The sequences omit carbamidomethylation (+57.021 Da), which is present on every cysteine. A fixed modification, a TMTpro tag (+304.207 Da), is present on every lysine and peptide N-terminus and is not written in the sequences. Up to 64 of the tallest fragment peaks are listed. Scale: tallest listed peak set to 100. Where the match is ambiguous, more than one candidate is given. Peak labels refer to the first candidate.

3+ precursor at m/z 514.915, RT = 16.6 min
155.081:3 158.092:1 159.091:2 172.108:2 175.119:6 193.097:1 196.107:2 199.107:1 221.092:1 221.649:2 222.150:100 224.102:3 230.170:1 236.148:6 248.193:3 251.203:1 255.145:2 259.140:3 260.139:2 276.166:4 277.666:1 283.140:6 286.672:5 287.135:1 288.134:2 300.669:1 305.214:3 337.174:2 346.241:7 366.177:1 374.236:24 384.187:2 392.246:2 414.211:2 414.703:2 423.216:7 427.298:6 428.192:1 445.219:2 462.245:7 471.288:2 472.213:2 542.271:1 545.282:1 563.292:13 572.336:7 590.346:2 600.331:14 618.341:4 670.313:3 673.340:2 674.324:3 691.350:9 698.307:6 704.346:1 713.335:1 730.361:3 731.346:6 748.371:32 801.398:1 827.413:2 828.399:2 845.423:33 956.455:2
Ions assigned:
155.081 internal-PG
158.092 y1-17
159.091 imm. W
175.119 y1
259.140 y2-17
260.139 internal-TW-28
276.166 y2
283.140 internal-PGQ
287.135 internal-GQT
288.134 internal-TW
305.214 tag ion
337.174 y5-18^2+
366.177 y6-17^2+
384.187 internal-PGQT
414.211 y7-18^2+
414.703 y7-17^2+
423.216 y7^2+
445.219 y3-17
462.245 y3
471.288 b2-98
472.213 b1
545.282 y4-18
563.292 y4
600.331 b3-98
670.313 a3
673.340 y5-18
674.324 y5-17
691.350 y5
698.307 b3
730.361 y6-18
731.346 y6-17
748.371 y6
827.413 y7-18
828.399 y7-17
845.423 y7
956.455 y8-18
Rank 1: S[Phospho]PEPGQTWTR
Assignment confidence: 99%
Calculated monoisotopic mass: 1541.7200 Da; Intensity explained: 50%; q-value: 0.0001; From protein: Neuroblast differentiation-associated protein AHNAK (AHNAK, Q09666); Protein positions: 93-102; Organism: Homo sapiens; Neutral mass: 1541.723 Da; Residues the ladder does not order: P2-E3

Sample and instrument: Source species: Homo sapiens. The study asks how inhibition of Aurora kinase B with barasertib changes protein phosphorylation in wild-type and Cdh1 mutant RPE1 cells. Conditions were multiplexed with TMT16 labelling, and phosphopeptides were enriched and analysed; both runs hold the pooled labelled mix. The sample: strain: RPE1; material: cells; tmt mix: wild type and Cdh1 mutant, barasertib and untreated. Cleavage enzyme: trypsin. Instrument: Orbitrap Eclipse, HCD.